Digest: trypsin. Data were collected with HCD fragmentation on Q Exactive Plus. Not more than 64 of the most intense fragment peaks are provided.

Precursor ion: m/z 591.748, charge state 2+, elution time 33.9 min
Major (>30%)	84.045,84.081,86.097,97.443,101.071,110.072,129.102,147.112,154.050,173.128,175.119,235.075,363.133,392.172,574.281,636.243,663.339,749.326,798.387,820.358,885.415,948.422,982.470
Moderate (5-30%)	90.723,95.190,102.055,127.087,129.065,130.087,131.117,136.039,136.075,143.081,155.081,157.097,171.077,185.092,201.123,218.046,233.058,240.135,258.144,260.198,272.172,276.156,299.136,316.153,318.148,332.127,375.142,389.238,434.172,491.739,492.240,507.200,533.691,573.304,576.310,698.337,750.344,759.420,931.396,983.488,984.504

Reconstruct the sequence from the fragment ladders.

With m/z 591.748 and charge 2+, the precursor has a neutral mass of 1181.481 Da.

y ions: C-terminus first, starting mass water plus a proton (19.018):
y1 175.119: +156.101 = R
y3 392.172: +217.053 = tentatively C(+57.02) + G, order unknown
y4 507.200: +115.028 = D
y5 636.243: +129.043 = E
y6 749.326: +113.083 = L/I
y7 820.358: +71.032 = A
y8 948.422: +128.064 = Q
The whole peptide (MH+) lies 234.07 above the last y ion, matching tentatively M(+15.99) + S, order unknown

Beginning at a proton (1.007), read the b ions from the N-terminus:
b2 235.075: +234.068 = tentatively M(+15.99) + S, order unknown
b3 363.133: +128.058 = Q
b4 434.172: +71.039 = A

Combined: [gap 234.068]QALED[gap 217.053]R. These steps give only the mass of each gap. Read L as L or I.

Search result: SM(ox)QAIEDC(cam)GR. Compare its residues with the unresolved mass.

234.068: SM(ox), 234.067 by calculation
217.053: C(cam)G, 217.052 by calculation
Whole peptide: calculated 1181.481 Da, measured 1181.481.

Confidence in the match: 99%
Labelled peaks: 820.36 y7; 749.33 y6; 235.08 b2; 86.10 immonium L/I; 175.12 y1; 84.05 immonium E-H2O; 636.24 y5; 948.42 y8; 363.13 b3; 392.17 y3; 101.07 immonium Q; 931.40 y8-NH3; 102.06 immonium E; 507.20 y4; 434.17 b4; 171.08 b2-CH4SO; 299.14 b3-CH4SO; 375.14 y3-NH3